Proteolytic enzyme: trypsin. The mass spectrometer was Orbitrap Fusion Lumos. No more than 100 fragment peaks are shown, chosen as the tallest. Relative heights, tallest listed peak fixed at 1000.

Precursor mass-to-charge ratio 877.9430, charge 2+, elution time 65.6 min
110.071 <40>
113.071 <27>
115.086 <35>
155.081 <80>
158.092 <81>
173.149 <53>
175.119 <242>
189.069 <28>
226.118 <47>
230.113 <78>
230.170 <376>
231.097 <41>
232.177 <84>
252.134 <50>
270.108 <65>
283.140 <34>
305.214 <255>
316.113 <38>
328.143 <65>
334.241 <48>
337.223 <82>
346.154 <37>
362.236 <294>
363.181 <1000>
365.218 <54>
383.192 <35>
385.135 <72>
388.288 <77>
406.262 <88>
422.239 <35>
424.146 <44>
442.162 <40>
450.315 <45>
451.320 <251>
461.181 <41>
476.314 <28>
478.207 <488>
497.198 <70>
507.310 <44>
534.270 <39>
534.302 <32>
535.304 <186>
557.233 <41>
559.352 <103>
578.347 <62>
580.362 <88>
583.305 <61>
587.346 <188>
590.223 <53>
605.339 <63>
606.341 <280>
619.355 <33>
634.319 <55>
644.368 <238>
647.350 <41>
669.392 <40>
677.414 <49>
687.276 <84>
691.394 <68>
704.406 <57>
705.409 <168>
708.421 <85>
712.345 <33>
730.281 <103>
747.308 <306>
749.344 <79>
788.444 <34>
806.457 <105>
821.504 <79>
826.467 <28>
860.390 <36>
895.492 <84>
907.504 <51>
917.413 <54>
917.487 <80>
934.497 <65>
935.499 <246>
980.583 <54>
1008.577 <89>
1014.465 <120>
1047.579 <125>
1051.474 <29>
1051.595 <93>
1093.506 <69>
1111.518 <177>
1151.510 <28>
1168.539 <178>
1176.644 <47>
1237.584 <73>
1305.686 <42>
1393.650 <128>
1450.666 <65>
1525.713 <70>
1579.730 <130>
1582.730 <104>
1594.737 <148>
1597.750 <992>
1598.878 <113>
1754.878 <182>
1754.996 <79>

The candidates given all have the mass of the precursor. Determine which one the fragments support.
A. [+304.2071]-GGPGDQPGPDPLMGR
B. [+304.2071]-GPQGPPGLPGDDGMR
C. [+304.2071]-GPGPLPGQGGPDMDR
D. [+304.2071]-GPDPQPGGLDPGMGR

Option: B; peptide: [+304.2071]-GPQGPPGLPGDDGMR. The b and y ions that match come to 5 for A, 15 for B, 5 for C and 4 for D.

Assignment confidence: secure, 99%
Assignments: y3 at 363.181; y4 at 478.207; y7 at 747.308; b1 at 362.236; whole tag at 305.214; y1 at 175.119; b4 at 644.368; b3 at 587.346; precursor at 1754.878; y12 at 1168.539; y11 at 1111.518; y14 at 1393.650; y10 at 1014.465; y7-NH3 at 730.281; a3 at 559.352; b8 at 1008.577; b7 at 895.492; y1-NH3 at 158.092; internal PGDD at 385.135; y11-H2O at 1093.506; internal PGD at 270.108; a8 at 980.583; internal PPGL at 365.218; y9 at 917.413; internal GPP at 252.134; a1 at 334.241; y4-NH3 at 461.181; internal PQGPPG at 534.270; y3-NH3 at 346.154; y8 at 860.390; internal LPGD at 383.192; internal PGLPG at 422.239; internal PQG at 283.140; y12-NH3 at 1151.510